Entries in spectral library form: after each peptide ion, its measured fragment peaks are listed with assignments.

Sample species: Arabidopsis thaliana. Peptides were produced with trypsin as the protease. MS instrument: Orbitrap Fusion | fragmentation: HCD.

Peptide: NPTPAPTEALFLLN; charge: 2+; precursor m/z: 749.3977
120.071;31 120.080;962 [imm. F] 133.060;332 [y1] 136.076;39 181.634;92 195.077;35 [b2-NH3]
199.107;37 [internal PT] 199.181;124 [internal LL-CO] 212.103;132 [b2] 227.175;104 [internal LL] 229.118;135 [y2-NH3] 233.165;83 [internal LF-CO]
246.145;379 [y2] 261.160;123 [internal LF] 279.135;97 296.123;36 [b3-NH3] 310.141;40 [internal PTE-H2O] 313.150;59 [b3]
328.151;45 [internal PTE] 359.172;35 359.228;36 [y3] 367.199;68 [internal PTPA] 395.691;138 399.188;88 [internal APTE]
404.697;75 440.215;454 481.240;78 [b5] 496.242;72 [internal PAPTE] 496.756;149 512.272;81 [internal PTEAL]
567.279;107 [internal PAPTEA] 570.293;39 641.328;33 659.341;75 [internal PTEALF] 680.362;124 694.341;42
772.424;48 808.385;284 [b8] 827.432;127 861.412;82 [b9-H2O] 862.394;76 [b9-NH3] 869.444;35
878.459;54 879.223;39 879.423;791 [b9] 886.466;36 940.513;75 941.471;37
957.480;32 964.507;41 [a10] 974.496;114 [b10-H2O] 975.478;150 [b10-NH3] 992.506;1000 [b10] 992.739;31
1054.549;35 1090.381;54 1104.536;38 1111.583;43 [a11] 1121.560;100 [b11-H2O] 1122.550;203 [b11-NH3]
1138.614;38 1139.574;463 [b11] 1235.637;72 [b12-NH3] 1252.657;103 [b12]
Confidence: 0.99

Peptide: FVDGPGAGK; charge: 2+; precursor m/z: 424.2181
84.080;23 [imm. K-NH3] 86.096;55 102.055;11 103.054;12 110.071;55 120.080;1000 [imm. F]
120.089;12 120.091;13 127.086;15 [internal GP-CO] 129.102;46 [y1-H2O] 130.065;12 147.112;27 [y1]
155.081;19 [internal GP] 167.082;11 172.107;17 181.633;22 186.123;14 [y2-H2O] 187.107;12 [y2-NH3]
204.134;97 [y2] 212.103;17 [internal GPG] 219.149;514 [a2] 221.103;33 226.118;25 [internal PGA] 247.143;54 [b2]
249.098;60 255.145;24 267.108;52 269.161;24 275.018;13 275.171;69 [y3]
283.140;50 [internal GPGA] 295.141;15 301.150;24 [y7^2+] 309.119;29 319.004;25 327.129;27 [internal DGPG]
332.192;32 [y4] 335.133;13 337.015;15 340.161;13 352.160;31 353.146;15
362.169;11 [b3] 367.008;26 370.170;13 374.049;12 380.148;12 380.193;27
385.218;13 398.166;62 411.234;34 420.058;13 422.050;115 429.245;137 [y5]
437.182;12 450.045;25 451.228;13 455.186;12 468.254;24 486.266;252 [y6]
531.084;13 583.283;42 [y7-H2O] 601.292;307 [y7] 700.359;63 [y8]
Confidence: 0.99

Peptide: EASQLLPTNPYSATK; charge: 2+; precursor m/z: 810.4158
101.071;17 [imm. Q] 108.718;26 110.071;17 120.477;14 129.102;33 [y1-H2O] 130.086;15 [y1-NH3]
136.075;67 [imm. Y] 147.076;16 167.367;18 173.091;24 [a2] 181.509;18 181.630;154
183.076;26 [b2-H2O] 198.086;33 [internal SQ-H2O] 201.086;44 [b2] 216.097;120 [internal SQ] 243.132;30 269.123;38 [internal ASQ-H2O]
270.109;33 [b3-H2O] 287.133;49 [internal ASQ] 294.179;28 295.135;22 310.100;22 311.172;25 [internal SQL-H2O]
314.171;33 329.181;91 [internal SQL] 353.146;25 380.153;64 383.111;45 398.166;123 [b4-H2O]
400.217;29 [internal ASQL] 406.229;42 [y4] 416.181;42 [b4] 466.225;41 480.261;26 483.253;27
484.236;45 501.268;37 [a5] 511.250;96 [b5-H2O] 529.262;109 [b5] 666.345;221 [y6] 713.324;31
731.339;31 773.373;31 780.384;63 [y7] 832.384;32 881.433;53 [y8] 960.473;64 [y9-H2O]
978.487;1000 [y9] 978.718;37 1091.571;272 [y10] 1204.649;95 [y11] 1226.354;24
Confidence: 0.99

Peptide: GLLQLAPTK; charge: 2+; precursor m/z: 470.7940
84.044;29 [imm. Q-NH3] 84.081;34 [imm. K-NH3] 86.096;1000 [imm. L/I] 86.105;14 101.071;38 [imm. Q] 120.080;31
129.102;60 [y1-H2O] 130.086;46 [y1-NH3] 131.118;132 136.076;48 141.102;26 [internal AP-CO] 143.105;18
143.118;699 [a2] 143.131;15 147.113;134 [y1] 169.097;28 [internal AP] 171.113;292 [b2] 175.119;13
181.620;18 181.638;15 197.128;38 199.108;78 [internal PT] 199.180;27 208.096;15
214.155;41 [internal LQ-CO] 217.119;16 224.139;15 225.123;66 230.150;42 [y2-H2O] 239.175;50
242.150;326 [internal LQ] 242.178;15 247.107;21 248.160;118 [y2] 258.145;18 270.145;23 [internal APT]
284.197;96 [b3] 295.177;20 299.171;19 301.223;26 310.212;23 313.187;53 [internal QLA]
320.195;95 [y6-H2O^2+] 327.202;111 [y3-H2O] 329.201;17 [y6^2+] 345.177;21 345.213;942 [y3] 353.181;18
355.234;90 [internal LLQ] 377.226;31 [y7-NH3^2+] 385.742;18 [y7^2+] 398.240;32 [y4-H2O] 412.254;14 [b4] 416.250;396 [y4]
426.273;24 [internal LQLA] 438.269;14 453.277;19 529.334;440 [y5] 630.334;24 639.381;118 [y6-H2O]
640.365;324 [y6-NH3] 657.392;273 [y6] 735.438;22 770.474;280 [y7]
Confidence: 0.99

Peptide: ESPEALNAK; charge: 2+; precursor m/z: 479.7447
80.184;55 99.574;52 126.055;101 129.102;88 [y1-H2O] 171.077;128 181.620;159
181.640;116 189.087;129 [a2] 199.071;107 [b2-H2O] 199.108;173 [internal PE-CO] 227.103;95 [internal PE] 296.124;56 [b3-H2O]
298.140;109 [internal PEA] 316.900;55 332.192;133 [y3] 362.702;86 [y7-H2O^2+] 371.709;1000 [y7^2+] 397.059;55
445.277;117 [y4] 449.305;69 516.314;324 [y5] 645.356;302 [y6] 742.410;251 [y7] 908.876;56
Confidence: 0.99

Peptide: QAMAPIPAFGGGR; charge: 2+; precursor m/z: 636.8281
96.828;25 101.071;22 [a1] 104.052;83 [imm. M] 115.086;22 143.881;29 154.097;47
155.080;78 172.107;108 [a2] 173.128;37 175.118;34 [y1] 181.623;97 182.092;127 [b2-H2O]
183.148;170 197.126;34 200.102;167 [b2] 214.294;30 310.210;49 313.131;104 [b3-H2O]
314.115;206 [b3-NH3] 314.668;33 331.141;178 [b3] 331.180;36 384.169;117 [b4-H2O] 385.154;96 [b4-NH3]
402.180;76 [b4] 627.826;138 [p-H2O^2+] 644.316;54 [y7-NH3] 661.340;618 [y7] 774.426;58 [y8] 829.888;37
871.476;1000 [y9] 942.514;288 [y10] 1073.554;245 [y11]
Confidence: 0.99